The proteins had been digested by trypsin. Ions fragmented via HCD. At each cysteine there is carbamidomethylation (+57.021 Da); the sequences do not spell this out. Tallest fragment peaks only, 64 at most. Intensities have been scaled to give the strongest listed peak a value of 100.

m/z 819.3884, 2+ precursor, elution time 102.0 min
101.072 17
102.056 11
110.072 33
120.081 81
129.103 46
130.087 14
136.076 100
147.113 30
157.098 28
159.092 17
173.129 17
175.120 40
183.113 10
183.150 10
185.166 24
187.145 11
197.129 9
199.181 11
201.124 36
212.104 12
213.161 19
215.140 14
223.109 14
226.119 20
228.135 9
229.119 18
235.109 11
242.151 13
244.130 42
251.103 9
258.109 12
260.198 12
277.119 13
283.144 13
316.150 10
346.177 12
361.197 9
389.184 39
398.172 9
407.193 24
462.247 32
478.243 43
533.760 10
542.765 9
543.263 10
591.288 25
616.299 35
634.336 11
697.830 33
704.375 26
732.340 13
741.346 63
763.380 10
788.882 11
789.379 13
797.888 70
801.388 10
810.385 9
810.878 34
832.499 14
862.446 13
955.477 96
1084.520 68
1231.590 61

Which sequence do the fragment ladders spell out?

Precursor m/z 819.3884 at 2+ works out to 1636.762 Da neutral mass.

The y ions, taken from the C-terminus, build up from water plus a proton (19.018):
y1 175.120: +156.102 = R
y2 361.197: +186.077 = W
y3 462.247: +101.050 = T
y4 591.288: +129.041 = E
y5 704.375: +113.087 = L/I
y7 955.477: +251.102 = a gap consistent with H + N
y8 1084.520: +129.043 = E
y9 1231.590: +147.070 = F
Last y ion to MH+: 406.18 = a stretch of undetermined residues

b series (read from the N-terminus; start 1.007, a proton):
b? 157.098: +156.091 = a gap consistent with R, or G + V
b? 244.130: +87.032 = S
b? 407.193: +163.063 = Y

These singly charged ions give only part of the sequence: [156.091]SYFE[251.102]LETWR. Each L may be isoleucine.

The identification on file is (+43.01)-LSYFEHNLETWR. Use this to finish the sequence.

The gap of 156.091 is (+43.01)-L, calculated 156.090.
The gap of 251.102 is HN, calculated 251.102.
Calculated mass 1636.763 Da; observed 1636.762 Da.

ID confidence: high
Marked peaks:
  175.120 y1
  361.197 y2
  462.247 y3
  591.288 y4
  704.375 y5
  955.477 y7
  478.243 y7++
  1084.520 y8
  542.765 y8++
  1231.590 y9
  616.299 y9++
  697.830 y10++
  741.346 y11++
  157.098 b1
  244.130 b2
  407.193 b3
  732.340 b11++
  801.388 y6-NH3
  533.760 y8-H2O++
  226.119 b2-H2O
  389.184 b3-H2O
  129.103 a1
  810.385 parent-H2O++
  810.878 parent-NH3++
  223.109 internal-SY-CO
  228.135 internal-NL
  251.103 internal-SY
  277.119 internal-FE
  398.172 internal-SYF
  102.056 imm. E
  110.072 imm. H
  120.081 imm. F
  136.076 imm. Y
  159.092 imm. W
  543.263 y8++ iso1